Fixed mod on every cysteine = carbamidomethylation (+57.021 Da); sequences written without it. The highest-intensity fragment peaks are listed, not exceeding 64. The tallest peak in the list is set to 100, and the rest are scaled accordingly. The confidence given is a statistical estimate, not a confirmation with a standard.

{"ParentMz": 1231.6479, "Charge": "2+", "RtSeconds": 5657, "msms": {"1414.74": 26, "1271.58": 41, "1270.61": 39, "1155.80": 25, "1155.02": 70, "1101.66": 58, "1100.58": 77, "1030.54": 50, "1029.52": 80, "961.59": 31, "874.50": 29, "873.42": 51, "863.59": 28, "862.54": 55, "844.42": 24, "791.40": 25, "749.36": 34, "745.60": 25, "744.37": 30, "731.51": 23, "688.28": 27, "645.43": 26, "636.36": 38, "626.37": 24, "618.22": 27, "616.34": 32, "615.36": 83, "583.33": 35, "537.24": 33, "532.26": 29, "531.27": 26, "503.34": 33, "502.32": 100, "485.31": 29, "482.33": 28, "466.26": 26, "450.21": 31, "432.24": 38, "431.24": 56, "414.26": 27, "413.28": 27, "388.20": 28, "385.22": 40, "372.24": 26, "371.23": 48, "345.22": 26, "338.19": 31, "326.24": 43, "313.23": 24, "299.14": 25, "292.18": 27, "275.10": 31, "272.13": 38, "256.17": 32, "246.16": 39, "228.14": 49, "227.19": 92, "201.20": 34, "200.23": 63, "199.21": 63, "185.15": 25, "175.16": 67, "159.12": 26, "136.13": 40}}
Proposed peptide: LIVSSYQAVSGSGIAGVEELAGQAR
Probability correct: 99%
Modified residues: none | Molecular formula: C106H176N30O37 | Error: -0.0 ppm | Explained intensity: 54% | Bonds covered: 17 of 24 | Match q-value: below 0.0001 | Protein match: Aspartate-semialdehyde dehydrogenase (asd, A0R5N7) | Location: 152-176 | Species: Mycolicibacterium smegmatis | Observed mass: 2461.281 Da | Order not shown by the fragments: S5-Q7, G11-S12, G13-I14, G16-V17, G22-Q23
Ions assigned: 175.16 y1; 246.16 y2; 431.24 y4; 502.32 y5; 615.36 y6; 744.37 y7; 873.42 y8; 1029.52 y10; 1100.58 y11; 1270.61 y13; 1414.74 y15; 227.19 b2; 326.24 b3; 413.28 b4; 791.40 b7; 862.54 b8; 961.59 b9; 485.31 y5-17; 482.33 b5-18; 645.43 b6-18; 844.42 b8-18; 199.21 a2; 136.13 Y immonium; 503.34 y5 isotope; 616.34 y6 isotope; 863.59 b8 isotope; 874.50 y8 isotope; 1030.54 y10 isotope; 1101.66 y11 isotope

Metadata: Sample origin: Mycolicibacterium smegmatis. The peptides result from digestion with trypsin. Instrument = Orbitrap Fusion. Fragment tolerance: 0.5 m/z.